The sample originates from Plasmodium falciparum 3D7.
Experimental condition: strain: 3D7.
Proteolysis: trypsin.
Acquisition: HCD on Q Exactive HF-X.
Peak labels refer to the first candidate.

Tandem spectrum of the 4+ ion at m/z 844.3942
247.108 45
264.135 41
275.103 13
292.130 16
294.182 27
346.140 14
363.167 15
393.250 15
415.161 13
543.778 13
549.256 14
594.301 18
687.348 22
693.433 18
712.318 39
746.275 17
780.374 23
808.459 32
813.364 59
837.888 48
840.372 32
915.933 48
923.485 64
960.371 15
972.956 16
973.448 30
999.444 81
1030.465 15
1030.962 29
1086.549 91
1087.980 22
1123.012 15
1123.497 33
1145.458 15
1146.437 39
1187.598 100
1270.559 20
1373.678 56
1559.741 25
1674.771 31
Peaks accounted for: [(549.26, "y5"), (712.32, "y6"), (813.36, "y7"), (999.44, "y8"), (1270.56, "y11")]
Peptide call: AVD(-h2o)AETAEKAFKQYANDNGVDGVWTYDDATK
How sure: outside chance
Next best: AVDAETAEKAFKQYAND(-h2o)NGVDGVWTYDDATK (outside chance); AVDAE(-h2o)TAEKAFKQYANDNGVDGVWTYDDATK (outside chance); AVDAETAE(-h2o)KAFKQYANDNGVDGVWTYDDATK (outside chance)
Too few site-determining ions to place the modification firmly.